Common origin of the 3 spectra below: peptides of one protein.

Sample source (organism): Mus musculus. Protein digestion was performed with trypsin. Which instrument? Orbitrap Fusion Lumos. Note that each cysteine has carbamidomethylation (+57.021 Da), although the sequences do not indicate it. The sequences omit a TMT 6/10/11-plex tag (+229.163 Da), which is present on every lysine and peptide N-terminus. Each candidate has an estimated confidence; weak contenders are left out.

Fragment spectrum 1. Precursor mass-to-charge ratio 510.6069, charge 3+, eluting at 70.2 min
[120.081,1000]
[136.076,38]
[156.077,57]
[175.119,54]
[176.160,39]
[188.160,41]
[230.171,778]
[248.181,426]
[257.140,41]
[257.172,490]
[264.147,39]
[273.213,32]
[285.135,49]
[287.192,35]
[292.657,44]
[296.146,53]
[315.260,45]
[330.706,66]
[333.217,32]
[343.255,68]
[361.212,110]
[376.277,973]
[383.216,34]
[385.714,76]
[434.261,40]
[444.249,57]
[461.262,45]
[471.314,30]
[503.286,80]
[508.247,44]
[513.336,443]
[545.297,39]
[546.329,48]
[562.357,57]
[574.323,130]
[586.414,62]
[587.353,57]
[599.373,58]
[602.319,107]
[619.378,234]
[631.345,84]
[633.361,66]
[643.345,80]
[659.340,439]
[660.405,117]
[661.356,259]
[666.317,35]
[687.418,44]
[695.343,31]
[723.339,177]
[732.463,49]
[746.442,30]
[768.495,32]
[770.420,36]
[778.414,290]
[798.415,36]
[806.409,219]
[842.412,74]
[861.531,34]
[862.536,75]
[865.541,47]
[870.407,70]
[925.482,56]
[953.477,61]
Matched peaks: y1 376.277; y2 513.336; y2(2+) 257.172; y3 660.405; y3(2+) 330.706; y6(2+) 461.262; b1 361.212; b2 508.247; b4 666.317; b5 723.339; b6 870.407; b2-64 444.249; b3-64 545.297; b4-64 602.319; b5-64 659.340; b6-64 806.409; b7-64 953.477; a1 333.217; a5 695.343; a6 842.412; internal FH-28 257.140; internal FH 285.135; imm. F 120.081; tag ion 230.171
Best match: MM(+15.99)TGGFFHK
Estimated confidence: probable, 95%
Other candidates: n/a
Likely also present: ICASHIGWK, charge 3, m/z 510.63; its peaks: b2 503.286; y2 562.357; b3 574.323; y3 619.378; b4 661.356; y4 732.463; b5 798.415

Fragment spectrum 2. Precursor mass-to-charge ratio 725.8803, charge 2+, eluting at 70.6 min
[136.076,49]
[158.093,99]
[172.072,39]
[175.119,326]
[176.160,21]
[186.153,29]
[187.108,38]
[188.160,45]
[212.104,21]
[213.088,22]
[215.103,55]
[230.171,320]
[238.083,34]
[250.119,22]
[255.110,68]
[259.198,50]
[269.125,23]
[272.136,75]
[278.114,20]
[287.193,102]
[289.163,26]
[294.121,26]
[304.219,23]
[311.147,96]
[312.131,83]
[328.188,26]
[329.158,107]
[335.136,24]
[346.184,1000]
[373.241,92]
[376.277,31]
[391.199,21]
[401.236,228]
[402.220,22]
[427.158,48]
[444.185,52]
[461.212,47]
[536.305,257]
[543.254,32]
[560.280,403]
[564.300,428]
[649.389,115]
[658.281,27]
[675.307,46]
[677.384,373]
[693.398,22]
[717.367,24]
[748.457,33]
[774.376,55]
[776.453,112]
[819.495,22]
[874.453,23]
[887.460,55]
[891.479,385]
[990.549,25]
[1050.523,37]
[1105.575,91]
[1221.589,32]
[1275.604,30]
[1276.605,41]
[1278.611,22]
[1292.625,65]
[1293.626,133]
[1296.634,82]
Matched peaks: y1 175.119; y2 289.163; y3 346.184; y4 461.212; y5 560.280; y6 675.307; y7 774.376; y8 887.460; y9 1050.523; b1 287.193; b2 401.236; b3 564.300; b4 677.384; b5 776.453; b6 891.479; b7 990.549; b8 1105.575; y1-17 158.093; y2-17 272.136; y3-17 329.158; y4-17 444.185; y5-17 543.254; y6-17 658.281; b6-17 874.453; a1 259.198; a2 373.241; a3 536.305; a4 649.389; a5 748.457; parent-17(2+) 717.367; internal GN 172.072; internal VD-28 187.108; internal VD 215.103; internal NY-28 250.119; internal NY 278.114; internal LVD 328.188; internal NYL 391.199; imm. Y 136.076; tag ion 230.171
Best match: GNYLVDVDGNR
Estimated confidence: secure, 99%
Other candidates: n/a

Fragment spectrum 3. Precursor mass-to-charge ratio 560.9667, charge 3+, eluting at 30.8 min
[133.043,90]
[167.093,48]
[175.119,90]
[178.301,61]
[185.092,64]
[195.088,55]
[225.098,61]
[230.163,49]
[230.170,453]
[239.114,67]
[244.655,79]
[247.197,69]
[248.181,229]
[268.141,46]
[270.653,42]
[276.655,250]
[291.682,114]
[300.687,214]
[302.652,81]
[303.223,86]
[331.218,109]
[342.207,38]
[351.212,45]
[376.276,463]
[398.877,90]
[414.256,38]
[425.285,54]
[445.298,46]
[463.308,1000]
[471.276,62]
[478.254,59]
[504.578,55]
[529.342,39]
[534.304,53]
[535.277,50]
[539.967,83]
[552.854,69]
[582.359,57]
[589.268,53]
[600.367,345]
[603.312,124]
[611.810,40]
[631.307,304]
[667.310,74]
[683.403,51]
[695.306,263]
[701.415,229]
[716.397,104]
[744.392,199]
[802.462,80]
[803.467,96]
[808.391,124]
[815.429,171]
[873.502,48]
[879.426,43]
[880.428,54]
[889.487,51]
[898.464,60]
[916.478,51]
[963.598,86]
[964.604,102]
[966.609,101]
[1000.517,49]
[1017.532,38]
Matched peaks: y1 376.276; y2 463.308; y3 600.367; y3(2+) 300.687; y4 701.415; y4(2+) 351.212; y5 802.462; y6 873.502; b1 331.218; b2 478.254; b3 535.277; b4 695.306; b5 808.391; b6 879.426; y2-18 445.298; y3-18 582.359; y3-18(2+) 291.682; y4-18 683.403; y4-18(2+) 342.207; b2-64 414.256; b3-64 471.276; b4-64 631.307; b5-64 744.392; b6-64 815.429; b7-64 916.478; b8-64 1017.532; a1 303.223; a4 667.310; internal HS 225.098; internal TH 239.114; imm. C(cam) 133.043; tag ion 230.170
Best match: TM(+15.99)GCLATTHSK
Estimated confidence: secure, 99%
Other candidates: n/a

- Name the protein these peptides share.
  4-aminobutyrate aminotransferase, mitochondrial (Abat, P61922).

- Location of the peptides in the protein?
  GNYLVDVDGNR (82-92), TMGCLATTHSK (221-231), MMTGGFFHK (359-367).

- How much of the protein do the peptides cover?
  31/500 residues (6%).